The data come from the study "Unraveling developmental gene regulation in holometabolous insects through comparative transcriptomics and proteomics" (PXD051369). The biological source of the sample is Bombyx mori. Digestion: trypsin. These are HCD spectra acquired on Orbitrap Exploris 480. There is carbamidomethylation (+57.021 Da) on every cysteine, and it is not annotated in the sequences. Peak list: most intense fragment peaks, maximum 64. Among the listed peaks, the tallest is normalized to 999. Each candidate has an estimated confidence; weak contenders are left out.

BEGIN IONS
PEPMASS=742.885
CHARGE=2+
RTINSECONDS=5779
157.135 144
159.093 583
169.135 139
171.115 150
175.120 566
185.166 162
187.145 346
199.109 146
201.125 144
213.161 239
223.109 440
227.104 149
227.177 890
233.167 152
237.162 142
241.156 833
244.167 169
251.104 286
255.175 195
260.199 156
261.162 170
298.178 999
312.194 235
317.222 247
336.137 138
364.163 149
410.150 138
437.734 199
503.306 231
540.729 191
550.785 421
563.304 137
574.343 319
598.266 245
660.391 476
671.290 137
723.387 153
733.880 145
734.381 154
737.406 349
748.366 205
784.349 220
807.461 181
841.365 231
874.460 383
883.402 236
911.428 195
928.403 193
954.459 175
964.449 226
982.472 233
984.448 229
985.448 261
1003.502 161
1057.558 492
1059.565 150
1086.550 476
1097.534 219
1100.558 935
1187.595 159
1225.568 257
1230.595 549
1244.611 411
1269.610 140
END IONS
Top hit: [Acetyl]-VVGSPEHYAWGIK (confidence 85%); another sequence or form (confidence 15%)
Calculated monoisotopic mass: 1483.7460 Da
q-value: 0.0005
Species: Bombyx mori
Neutral mass: 1483.755 Da
Order not shown by the fragments: V1-V2, I12-K13
What each peak is: 159.093 is W immonium; 171.115 is int GI; 199.109 is int PE-CO; 213.161 is a2; 227.104 is int PE; 241.156 is b2; 260.199 is y2; 298.178 is b3; 317.222 is y3; 364.163 is int PEH; 437.734 is y7++; 503.306 is y4; 550.785 is y9++; 574.343 is y5; 598.266 is int PEHYA; 733.880 is parent-H2O++; 734.381 is parent-NH3++; 737.406 is y6; 748.366 is b7; 784.349 is int PEHYAW; 874.460 is y7; 911.428 is b8; 964.449 is b9-H2O; 982.472 is b9; 1003.502 is y8; 1100.558 is y9; 1187.595 is y10; 1225.568 is b11; 1244.611 is y11